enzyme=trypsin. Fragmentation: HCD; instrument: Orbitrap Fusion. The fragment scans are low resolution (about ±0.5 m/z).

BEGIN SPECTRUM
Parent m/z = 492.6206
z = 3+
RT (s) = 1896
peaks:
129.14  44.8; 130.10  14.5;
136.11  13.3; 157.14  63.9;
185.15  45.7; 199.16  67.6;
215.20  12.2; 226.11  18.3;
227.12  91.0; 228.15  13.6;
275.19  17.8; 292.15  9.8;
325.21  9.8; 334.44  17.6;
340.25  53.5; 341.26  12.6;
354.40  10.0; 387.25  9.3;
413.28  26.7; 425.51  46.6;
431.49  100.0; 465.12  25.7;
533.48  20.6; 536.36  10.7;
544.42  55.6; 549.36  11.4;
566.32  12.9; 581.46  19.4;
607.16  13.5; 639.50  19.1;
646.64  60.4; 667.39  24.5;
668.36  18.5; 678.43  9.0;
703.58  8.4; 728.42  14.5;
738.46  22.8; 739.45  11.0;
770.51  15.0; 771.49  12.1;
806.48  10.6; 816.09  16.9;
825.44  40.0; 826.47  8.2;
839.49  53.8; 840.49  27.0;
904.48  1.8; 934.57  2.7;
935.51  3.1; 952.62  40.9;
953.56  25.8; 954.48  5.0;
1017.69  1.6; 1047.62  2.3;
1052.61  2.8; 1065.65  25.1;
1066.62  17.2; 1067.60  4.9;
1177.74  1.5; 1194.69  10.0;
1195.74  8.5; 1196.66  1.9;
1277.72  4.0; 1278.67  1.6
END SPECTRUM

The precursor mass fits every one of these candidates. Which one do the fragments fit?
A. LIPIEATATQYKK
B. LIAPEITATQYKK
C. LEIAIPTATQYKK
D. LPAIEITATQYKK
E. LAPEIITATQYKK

The peptide is LAPEIITATQYKK (E).

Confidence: 99%
Matched peaks:
mz,ion
431.49,y11 3+
157.14,a2
646.64,y11 2+
839.49,y7
185.15,b2
129.14,y1-H2O
952.62,y8
840.49,y7 isotope
953.56,y8 isotope
1065.65,y9
667.39,y5
738.46,y6 or b7
533.48,y9 2+
275.19,y2
334.44,y5 2+
1066.62,y9 isotope
136.11,Imm-Y
566.32,y4
549.36,y4-NH3
1194.69,y10
1195.74,y10 isotope
935.51,y8-NH3
934.57,y8-H2O
1047.62,y9-H2O